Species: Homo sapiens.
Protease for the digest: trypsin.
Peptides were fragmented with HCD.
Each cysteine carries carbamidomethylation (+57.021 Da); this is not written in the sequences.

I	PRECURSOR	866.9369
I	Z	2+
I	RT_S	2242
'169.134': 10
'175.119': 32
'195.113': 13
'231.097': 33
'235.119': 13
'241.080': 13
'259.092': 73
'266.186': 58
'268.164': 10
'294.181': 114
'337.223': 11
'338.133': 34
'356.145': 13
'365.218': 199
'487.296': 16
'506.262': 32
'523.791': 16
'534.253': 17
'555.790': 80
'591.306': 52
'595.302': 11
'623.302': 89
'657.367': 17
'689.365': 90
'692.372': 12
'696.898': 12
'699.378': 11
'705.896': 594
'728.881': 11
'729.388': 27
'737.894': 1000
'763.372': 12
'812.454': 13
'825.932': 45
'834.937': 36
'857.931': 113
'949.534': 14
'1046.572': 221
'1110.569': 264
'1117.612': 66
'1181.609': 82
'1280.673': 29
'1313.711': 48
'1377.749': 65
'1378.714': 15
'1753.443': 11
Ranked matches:
1. EEPPVAPHLM(ox)EQLAR [secure]
Modified residues: oxidation on M10; Chemical formula: C75H121N21O24S; Explained intensity: 90%; Backbone bonds with an ion: 8 of 14; Protein: Kelch domain-containing protein 9 (KLHDC9, Q8NEP7); Residues: 230-244; Order taken from the database: P7-L9, M10-E11, Q12-A14
Fragment annotation:
* 175.119 = y1
* 195.113 = internal-PP
* 231.097 = a2
* 235.119 = internal-PH
* 241.080 = b2-H2O
* 259.092 = b2
* 268.164 = internal-PVA
* 294.181 = internal-PPV
* 338.133 = b3-H2O
* 356.145 = b3
* 365.218 = internal-PPVA
* 487.296 = y4
* 523.791 = y9-CH4SO 2+
* 534.253 = b5-H2O
* 555.790 = y9 2+
* 591.306 = y10 2+
* 623.302 = b6
* 657.367 = y12-CH4SO 2+
* 689.365 = y12 2+
* 699.378 = y6-CH4SO
* 705.896 = y13-CH4SO 2+
* 728.881 = y13-H2O 2+
* 729.388 = y13-NH3 2+
* 737.894 = y13 2+
* 763.372 = y6
* 834.937 = prec-CH4SO 2+
* 857.931 = prec-H2O 2+
* 1046.572 = y9-CH4SO
* 1110.569 = y9
* 1117.612 = y10-CH4SO
* 1181.609 = y10
* 1280.673 = y11